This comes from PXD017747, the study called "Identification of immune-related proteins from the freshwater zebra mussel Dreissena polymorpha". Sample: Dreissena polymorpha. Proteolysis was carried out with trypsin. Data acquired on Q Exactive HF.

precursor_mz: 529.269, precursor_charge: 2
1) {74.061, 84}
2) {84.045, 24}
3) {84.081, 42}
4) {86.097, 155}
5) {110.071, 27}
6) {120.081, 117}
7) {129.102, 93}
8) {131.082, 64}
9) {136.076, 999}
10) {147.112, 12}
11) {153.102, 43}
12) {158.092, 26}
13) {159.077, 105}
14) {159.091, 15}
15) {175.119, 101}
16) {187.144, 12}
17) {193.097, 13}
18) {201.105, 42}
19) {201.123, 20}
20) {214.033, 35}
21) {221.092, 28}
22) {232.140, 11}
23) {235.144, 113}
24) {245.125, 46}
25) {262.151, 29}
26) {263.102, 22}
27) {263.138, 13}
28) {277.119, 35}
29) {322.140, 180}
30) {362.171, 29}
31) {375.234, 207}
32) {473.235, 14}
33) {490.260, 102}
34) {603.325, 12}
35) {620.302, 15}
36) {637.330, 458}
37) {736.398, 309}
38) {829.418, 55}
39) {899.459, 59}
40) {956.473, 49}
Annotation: {"74.061": "a1", "86.097": "imm. L/I", "120.081": "imm. F", "131.082": "a2", "136.076": "imm. Y", "158.092": "y1-17", "159.077": "b2", "175.119": "y1", "193.097": "int GY-28", "201.123": "int LS", "221.092": "int GY", "235.144": "int YV-28", "245.125": "y2-17", "262.151": "y2", "263.102": "int FD", "263.138": "int YV", "322.140": "b3", "362.171": "int VFD", "375.234": "y3", "473.235": "y4-17", "490.260": "y4", "620.302": "y5-17", "637.330": "y5", "736.398": "y6", "899.459": "y7"}
Proposed sequence: TGYVFDLSR, 99%
Calculated mass: 1056.5240 Da
Explained intensity: 87%
Measured neutral mass: 1056.523 Da